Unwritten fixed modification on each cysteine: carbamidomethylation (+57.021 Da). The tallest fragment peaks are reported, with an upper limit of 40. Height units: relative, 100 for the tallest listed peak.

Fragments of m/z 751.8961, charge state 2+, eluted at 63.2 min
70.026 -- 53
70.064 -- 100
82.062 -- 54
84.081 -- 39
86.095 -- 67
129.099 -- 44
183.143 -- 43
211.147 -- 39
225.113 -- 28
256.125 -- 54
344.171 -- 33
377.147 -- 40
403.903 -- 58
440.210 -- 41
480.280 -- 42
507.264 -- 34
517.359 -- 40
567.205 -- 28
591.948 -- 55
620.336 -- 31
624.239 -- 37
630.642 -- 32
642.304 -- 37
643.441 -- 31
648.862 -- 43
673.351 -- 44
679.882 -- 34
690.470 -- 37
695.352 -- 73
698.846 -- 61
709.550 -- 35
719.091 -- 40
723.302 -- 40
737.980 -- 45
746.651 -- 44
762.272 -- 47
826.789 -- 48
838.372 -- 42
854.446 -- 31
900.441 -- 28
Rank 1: IPGTSADLQISLCK (highly likely)
Intensity explained: 27% | Cleavages seen: 5 of 13 | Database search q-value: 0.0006 | Neutral mass: 1501.778 Da
Marked peaks: 507.264 y4; 620.336 y5; 695.352 y13 2+; 211.147 b2; 642.304 b7; 256.125 int. PGT; 70.064 imm(P); 84.081 imm(K-NH3); 86.095 imm(L/I)

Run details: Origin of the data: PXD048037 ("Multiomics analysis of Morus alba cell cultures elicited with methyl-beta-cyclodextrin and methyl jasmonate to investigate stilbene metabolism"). The sample was obtained from Morus alba. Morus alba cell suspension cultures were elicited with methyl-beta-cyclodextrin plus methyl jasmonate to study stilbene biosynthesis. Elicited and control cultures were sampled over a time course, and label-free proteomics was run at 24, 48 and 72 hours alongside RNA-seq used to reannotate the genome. Conditions of this sample: material: suspension culture cells; extract: total protein, phenol extraction, tryptic digest. Proteolysis: trypsin. Precursors were fragmented using CID; instrument: 6550 iFunnel Q-TOF LC/MS.